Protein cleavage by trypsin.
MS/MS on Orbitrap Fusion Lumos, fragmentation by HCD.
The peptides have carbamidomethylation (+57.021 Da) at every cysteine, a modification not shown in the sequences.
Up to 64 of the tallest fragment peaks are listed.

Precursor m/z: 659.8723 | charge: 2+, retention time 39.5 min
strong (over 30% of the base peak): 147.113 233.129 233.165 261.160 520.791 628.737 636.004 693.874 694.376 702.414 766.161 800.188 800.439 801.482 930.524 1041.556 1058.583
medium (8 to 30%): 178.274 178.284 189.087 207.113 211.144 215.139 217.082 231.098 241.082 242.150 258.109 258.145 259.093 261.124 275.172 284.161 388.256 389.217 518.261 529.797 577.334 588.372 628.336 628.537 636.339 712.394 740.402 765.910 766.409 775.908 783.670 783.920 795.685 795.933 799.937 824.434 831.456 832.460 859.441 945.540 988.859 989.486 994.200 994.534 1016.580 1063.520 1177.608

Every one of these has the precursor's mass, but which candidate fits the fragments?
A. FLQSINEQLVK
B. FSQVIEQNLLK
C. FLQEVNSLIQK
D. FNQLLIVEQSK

Select C (FLQEVNSLIQK). Totals of matched b and y ions: 6 for A, 1 for B, 12 for C and 1 for D.

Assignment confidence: 99%
Fragment annotation: y1 147.113, y2 275.172, y3 388.256, y5 588.372, y6 702.414, y7 801.482, y8 930.524, y9 1058.583, y9²⁺ 529.797, b2 261.160, b3 389.217, b4 518.261, y2-NH3 258.145, y9-NH3 1041.556, y9-H2O²⁺ 520.791, y10-H2O²⁺ 577.334, a2 233.165